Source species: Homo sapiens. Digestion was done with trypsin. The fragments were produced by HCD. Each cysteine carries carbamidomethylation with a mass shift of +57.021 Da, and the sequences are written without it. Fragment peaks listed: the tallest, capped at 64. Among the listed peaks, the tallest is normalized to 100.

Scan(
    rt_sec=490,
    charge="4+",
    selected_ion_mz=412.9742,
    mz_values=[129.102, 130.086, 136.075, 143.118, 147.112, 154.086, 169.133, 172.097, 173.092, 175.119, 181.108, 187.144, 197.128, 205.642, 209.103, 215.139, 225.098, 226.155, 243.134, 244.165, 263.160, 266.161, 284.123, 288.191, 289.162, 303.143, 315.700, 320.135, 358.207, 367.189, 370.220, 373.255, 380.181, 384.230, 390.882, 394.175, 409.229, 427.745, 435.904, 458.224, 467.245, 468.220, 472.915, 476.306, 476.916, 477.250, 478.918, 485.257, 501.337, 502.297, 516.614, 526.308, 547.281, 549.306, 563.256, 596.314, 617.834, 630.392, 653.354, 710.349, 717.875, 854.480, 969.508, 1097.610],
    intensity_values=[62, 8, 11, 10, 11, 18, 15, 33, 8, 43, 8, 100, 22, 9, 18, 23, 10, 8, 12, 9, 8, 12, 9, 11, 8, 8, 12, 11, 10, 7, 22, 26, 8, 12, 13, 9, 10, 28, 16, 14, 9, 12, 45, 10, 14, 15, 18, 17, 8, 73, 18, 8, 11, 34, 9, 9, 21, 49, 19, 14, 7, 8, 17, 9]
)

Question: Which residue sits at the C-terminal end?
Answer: It is arginine (R).

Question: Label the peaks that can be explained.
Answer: 175.119 is y1+ | 181.108 is int. AH-CO | 187.144 is a2+ | 197.128 is b2-H2O+ | 209.103 is int. AH | 215.139 is b2+ | 225.098 is int. SH | 243.134 is int. LE | 266.161 is int. HK | 315.700 is y5++ | 373.255 is y3+ | 384.230 is y6++ | 427.745 is y7++ | 435.904 is y11+++ | 468.220 is int. HKDS | 478.918 is y12+++ | 485.257 is y8++ | 502.297 is y4+ | 516.614 is y13+++ | 549.306 is y9++ | 617.834 is y10++ | 630.392 is y5+ | 653.354 is y11++ | 717.875 is y12++ | 854.480 is y7+ | 969.508 is y8+ | 1097.610 is y9+

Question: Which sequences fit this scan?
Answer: TLEAHKDSHKEVVR
Match probability: 0.99
Competing matches: none